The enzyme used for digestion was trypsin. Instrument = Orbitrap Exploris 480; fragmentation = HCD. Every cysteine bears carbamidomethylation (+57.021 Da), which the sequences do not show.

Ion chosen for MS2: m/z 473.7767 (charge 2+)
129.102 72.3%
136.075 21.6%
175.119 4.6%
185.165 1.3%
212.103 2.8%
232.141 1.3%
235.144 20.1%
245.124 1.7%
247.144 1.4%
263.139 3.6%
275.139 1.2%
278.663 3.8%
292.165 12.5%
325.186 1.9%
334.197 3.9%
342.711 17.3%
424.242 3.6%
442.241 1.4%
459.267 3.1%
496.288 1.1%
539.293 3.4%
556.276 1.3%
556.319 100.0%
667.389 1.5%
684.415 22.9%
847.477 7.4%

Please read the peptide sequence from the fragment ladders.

The 2+ precursor ion, m/z 473.7767, has neutral mass 945.539 Da.

From the C-terminus, the y series, with water plus one proton (19.018) as its origin:
y1 175.119: +156.101 = R
y2 232.141: +57.022 = G
y4 459.267: +227.126 = a gap (could be A + R, or L/I + N, or Q + V, in either order)
y5 556.319: +97.052 = P
y6 684.415: +128.096 = K
y7 847.477: +163.062 = Y
Taking the last y ion from MH+ leaves 99.07 = V

From these steps alone: VYKP<gap 227.126>GR.

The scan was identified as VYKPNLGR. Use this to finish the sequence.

Gap 227.126 -> NL (227.127)
Its calculated mass is 945.540 Da, and the precursor gives 945.539.

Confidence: 99%
Peak assignments: 136.075 = immonium Y, 175.119 = y1+, 212.103 = PN internal, 232.141 = y2+, 235.144 = a2+, 263.139 = b2+, 278.663 = y5++, 292.165 = YK internal, 325.186 = PNL internal, 334.197 = y6-NH3++, 342.711 = y6++, 424.242 = y7++, 442.241 = y4-NH3+, 459.267 = y4+, 539.293 = y5-NH3+, 556.319 = y5+, 667.389 = y6-NH3+, 684.415 = y6+, 847.477 = y7+